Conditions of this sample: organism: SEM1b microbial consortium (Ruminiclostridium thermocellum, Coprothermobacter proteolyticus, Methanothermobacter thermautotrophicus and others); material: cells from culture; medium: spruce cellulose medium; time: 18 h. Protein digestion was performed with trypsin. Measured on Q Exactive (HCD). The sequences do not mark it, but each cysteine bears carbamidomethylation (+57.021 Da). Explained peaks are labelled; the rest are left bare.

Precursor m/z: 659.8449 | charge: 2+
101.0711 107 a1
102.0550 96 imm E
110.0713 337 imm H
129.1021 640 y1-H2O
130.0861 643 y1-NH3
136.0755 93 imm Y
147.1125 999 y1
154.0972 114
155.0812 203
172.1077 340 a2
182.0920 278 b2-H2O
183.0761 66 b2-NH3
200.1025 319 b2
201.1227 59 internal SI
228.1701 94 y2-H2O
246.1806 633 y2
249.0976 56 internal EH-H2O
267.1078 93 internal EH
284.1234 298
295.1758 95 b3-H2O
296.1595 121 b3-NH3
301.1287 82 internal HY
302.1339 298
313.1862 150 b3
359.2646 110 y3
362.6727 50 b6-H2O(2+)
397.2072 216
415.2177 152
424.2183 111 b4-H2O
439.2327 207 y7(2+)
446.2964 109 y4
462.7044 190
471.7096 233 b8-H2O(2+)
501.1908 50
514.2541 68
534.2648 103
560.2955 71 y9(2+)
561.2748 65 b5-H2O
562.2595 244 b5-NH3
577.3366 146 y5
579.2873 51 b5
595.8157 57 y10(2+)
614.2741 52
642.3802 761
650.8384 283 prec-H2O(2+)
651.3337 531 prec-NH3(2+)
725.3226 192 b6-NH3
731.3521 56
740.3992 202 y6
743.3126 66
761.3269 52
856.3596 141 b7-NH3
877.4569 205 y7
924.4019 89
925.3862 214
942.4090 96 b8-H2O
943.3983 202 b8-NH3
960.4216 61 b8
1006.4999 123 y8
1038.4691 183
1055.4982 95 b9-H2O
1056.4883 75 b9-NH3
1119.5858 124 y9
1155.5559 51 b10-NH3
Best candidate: QALEHYMSIVK (prob. 99%)
Modifications: none
Elemental formula: C59H95N15O17S
Precursor mass error: +0.1 ppm
Cleavages seen: 10 of 10
Observed mass: 1317.675 Da
Order not shown by the fragments: none